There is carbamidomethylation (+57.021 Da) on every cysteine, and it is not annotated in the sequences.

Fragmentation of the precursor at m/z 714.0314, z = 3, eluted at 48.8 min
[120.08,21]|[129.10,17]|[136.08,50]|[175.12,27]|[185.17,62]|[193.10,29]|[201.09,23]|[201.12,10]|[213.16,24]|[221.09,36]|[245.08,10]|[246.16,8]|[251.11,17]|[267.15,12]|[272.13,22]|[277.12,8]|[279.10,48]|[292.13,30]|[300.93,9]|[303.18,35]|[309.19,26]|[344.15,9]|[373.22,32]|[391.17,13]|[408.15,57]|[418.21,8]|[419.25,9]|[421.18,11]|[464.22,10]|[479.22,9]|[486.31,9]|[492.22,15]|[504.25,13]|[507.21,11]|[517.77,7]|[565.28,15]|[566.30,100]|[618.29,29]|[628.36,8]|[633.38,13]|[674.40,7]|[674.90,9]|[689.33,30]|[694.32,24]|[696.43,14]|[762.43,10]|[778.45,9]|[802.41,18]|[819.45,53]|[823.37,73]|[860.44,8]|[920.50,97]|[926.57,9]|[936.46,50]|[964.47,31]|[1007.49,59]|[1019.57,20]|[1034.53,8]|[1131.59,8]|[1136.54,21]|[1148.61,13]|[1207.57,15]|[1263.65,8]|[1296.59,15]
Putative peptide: LVFENLKN(deam)SYELANEEAR
Match confidence: 80%
Peaks accounted for: {"imm(F)": 120.08, "imm(Y)": 136.08, "y1": 175.12, "a2": 185.17, "b2": 213.16, "y2": 246.16, "internal-FEN": 391.17, "y4": 504.25, "y5": 618.29, "y6": 689.33, "y7": 802.41, "y16^2": 964.47, "y11": 1296.59}

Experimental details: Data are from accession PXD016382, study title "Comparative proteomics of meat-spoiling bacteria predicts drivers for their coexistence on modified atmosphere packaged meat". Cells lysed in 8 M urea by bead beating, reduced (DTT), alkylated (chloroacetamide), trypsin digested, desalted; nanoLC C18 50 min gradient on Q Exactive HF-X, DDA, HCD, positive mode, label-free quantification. Recorded for this sample: material: bacterial cells; medium: meat simulation medium; time: exponential growth phase. Digest: trypsin. Instrument: Q Exactive HF-X (fragmentation by HCD).